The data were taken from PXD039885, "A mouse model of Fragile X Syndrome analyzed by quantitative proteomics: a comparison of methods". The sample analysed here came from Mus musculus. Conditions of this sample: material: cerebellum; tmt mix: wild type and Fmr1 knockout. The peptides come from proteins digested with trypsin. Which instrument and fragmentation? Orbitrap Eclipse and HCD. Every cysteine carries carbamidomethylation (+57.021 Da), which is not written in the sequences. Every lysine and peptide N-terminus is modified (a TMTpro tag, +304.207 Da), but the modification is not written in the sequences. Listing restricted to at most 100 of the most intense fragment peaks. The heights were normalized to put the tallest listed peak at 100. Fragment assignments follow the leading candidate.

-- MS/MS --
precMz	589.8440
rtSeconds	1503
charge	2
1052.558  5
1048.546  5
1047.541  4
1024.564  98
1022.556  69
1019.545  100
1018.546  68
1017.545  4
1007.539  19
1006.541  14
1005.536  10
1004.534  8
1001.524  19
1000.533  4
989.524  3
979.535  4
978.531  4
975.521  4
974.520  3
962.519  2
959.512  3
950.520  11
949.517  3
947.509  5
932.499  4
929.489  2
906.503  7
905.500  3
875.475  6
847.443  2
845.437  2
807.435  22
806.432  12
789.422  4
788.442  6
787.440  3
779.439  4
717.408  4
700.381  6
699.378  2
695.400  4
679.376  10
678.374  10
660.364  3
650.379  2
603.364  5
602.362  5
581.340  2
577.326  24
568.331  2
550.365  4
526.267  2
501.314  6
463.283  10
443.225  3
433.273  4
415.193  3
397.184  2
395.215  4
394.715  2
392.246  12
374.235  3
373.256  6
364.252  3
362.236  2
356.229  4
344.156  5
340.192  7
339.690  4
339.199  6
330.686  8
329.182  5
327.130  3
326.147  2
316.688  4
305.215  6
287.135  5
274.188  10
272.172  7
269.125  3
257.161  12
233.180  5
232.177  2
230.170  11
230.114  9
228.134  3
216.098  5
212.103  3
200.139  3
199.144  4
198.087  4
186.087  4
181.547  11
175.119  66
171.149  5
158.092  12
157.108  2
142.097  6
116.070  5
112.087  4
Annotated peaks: 175.119 (y1), 274.188 (y2), 373.256 (y3), 501.314 (y4), 602.362 (y5), 787.440 (y7), 392.246 (b1), 463.283 (b2), 577.326 (b3), 678.374 (b4), 806.432 (b5), 905.500 (b6), 157.108 (y1-H2O), 158.092 (y1-NH3), 257.161 (y2-NH3), 356.229 (y3-NH3), 699.378 (y6-NH3), 660.364 (b4-H2O), 364.252 (a1), 650.379 (a4), 269.125 (internal-ANT-H2O), 287.135 (internal-ANT), 326.147 (internal-NTQ-H2O), 329.182 (internal-TQV), 344.156 (internal-NTQ), 415.193 (internal-ANTQ), 443.225 (internal-NTQV), 112.087 (imm(R-NH3)), 305.215 (intact tag)
Shortlist:
1. SANTQVVR 99%
Modifications: only the fixed ones | Calculated mass: 1177.6740 Da | Precursor error: -0.4 ppm | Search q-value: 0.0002 | Source protein: Rho GTPase-activating protein 1 (Arhgap1, Q5FWK3) | Position in protein: 284-291 | Precursor neutral mass: 1177.673 Da | Order not shown by the fragments: none